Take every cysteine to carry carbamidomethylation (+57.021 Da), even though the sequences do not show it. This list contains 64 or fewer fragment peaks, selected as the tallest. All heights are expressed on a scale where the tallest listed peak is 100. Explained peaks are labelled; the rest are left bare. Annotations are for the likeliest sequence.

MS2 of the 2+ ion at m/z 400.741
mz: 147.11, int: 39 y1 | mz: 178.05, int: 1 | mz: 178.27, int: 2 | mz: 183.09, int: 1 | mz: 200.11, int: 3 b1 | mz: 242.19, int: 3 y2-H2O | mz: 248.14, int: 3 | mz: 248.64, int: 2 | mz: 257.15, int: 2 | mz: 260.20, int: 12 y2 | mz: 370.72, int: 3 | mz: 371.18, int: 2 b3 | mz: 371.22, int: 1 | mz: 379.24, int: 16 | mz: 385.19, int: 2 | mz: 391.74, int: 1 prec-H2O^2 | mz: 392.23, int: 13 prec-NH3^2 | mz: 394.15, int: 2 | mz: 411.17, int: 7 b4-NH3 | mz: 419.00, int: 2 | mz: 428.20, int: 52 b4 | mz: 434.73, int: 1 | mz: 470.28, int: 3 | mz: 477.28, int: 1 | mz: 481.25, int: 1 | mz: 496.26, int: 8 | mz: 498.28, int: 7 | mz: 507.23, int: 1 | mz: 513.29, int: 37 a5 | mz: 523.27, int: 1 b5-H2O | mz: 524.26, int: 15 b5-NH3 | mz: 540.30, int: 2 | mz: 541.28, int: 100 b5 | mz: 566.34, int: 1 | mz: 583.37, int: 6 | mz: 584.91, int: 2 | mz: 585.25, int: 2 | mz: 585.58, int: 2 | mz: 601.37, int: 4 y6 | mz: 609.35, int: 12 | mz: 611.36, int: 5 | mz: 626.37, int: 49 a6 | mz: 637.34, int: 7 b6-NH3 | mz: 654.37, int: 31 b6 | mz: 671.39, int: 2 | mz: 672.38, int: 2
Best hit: (+43.01)-RGNGLIK
Certainty: strong, 90%
Alternative assignments: none close
Modified residues: carbamylation on the N-terminus
Formula: C33H61N13O10
Theoretical neutral mass: 799.4664 Da
Matched intensity: 80%
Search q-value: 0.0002
Residues the ladder does not order: G2-N3

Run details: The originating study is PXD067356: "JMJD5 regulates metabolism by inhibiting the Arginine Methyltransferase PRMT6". Species listed for the study: Homo sapiens and Mus musculus. Sample details: genotype: JMJD5 wild type. Digestion protease: trypsin. Instrument = Orbitrap Fusion Lumos; fragmentation = HCD.